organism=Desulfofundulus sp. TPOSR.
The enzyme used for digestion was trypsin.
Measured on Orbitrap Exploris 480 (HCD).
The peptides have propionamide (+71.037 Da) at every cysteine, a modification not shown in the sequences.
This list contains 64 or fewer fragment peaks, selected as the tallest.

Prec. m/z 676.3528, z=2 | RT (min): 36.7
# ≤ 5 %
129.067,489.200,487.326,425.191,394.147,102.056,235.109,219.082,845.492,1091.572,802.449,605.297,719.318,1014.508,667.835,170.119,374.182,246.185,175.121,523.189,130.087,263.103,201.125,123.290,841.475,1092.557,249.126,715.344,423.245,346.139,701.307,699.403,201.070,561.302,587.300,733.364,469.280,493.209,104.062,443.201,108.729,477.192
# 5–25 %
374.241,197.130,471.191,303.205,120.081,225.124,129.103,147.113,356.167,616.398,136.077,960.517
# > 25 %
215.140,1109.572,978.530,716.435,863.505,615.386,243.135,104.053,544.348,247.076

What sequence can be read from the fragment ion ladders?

Precursor m/z 676.3528 at 2+ works out to 1350.691 Da neutral mass.

y ladder from the C-terminus, baseline water + proton = 19.018:
y1 147.113: +128.095 = K
y2 246.185: +99.072 = V
y3 303.205: +57.020 = G
y4 374.241: +71.036 = A
y5 487.326: +113.085 = L/I
y6 544.348: +57.022 = G
y7 615.386: +71.038 = A
y8 716.435: +101.049 = T
y9 863.505: +147.070 = F
y10 978.530: +115.025 = D
y11 1109.572: +131.042 = M
How far from the last y ion to MH+? 242.13 = possibly E + L/I, or K + N (order not shown)

b series, N-terminal end first, starting from the mass of a proton (1.007):
b2 243.135: +242.128 = possibly E + L/I, or K + N (order not shown)
b4 489.200: +246.065 = possibly D + M (order not shown)

From these steps alone: [gap 242.128]MDFTAGLAGVK. I and L are not distinguished.

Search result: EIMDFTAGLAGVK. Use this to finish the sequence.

242.128: EI, 242.127 by calculation
Peptide mass: 1350.685 Da (calculated).

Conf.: 0.99
Peak annotations: 147.113 [y1+ +K], 246.185 [y2+ +V], 303.205 [y3+ +G], 374.241 [y4+ +A], 487.326 [y5+ +L], 544.348 [y6+ +G], 615.386 [y7+ +A], 716.435 [y8+ +T], 863.505 [y9+ +F], 978.530 [y10+ +D], 1109.572 [y11+ +M], 243.135 [b2+ +EI], 489.200 [b4+ +MD], 129.103 [y1-H2O+], 130.087 [y1-NH3+], 699.403 [y8-NH3+], 845.492 [y9-H2O+], 960.517 [y10-H2O+], 225.124 [b2-H2O+], 356.167 [b3-H2O+], 471.191 [b4-H2O+], 719.318 [b6-H2O+], 102.056 [a1+], 215.140 [a2+], 667.835 [prec-NH3++], 129.067 [internal-AG], 219.082 [internal-MD-CO], 235.109 [internal-DF-CO], 247.076 [internal-MD], 249.126 [internal-FT], 263.103 [internal-DF], 394.147 [internal-MDF], 104.053 [imm M], 120.081 [imm F]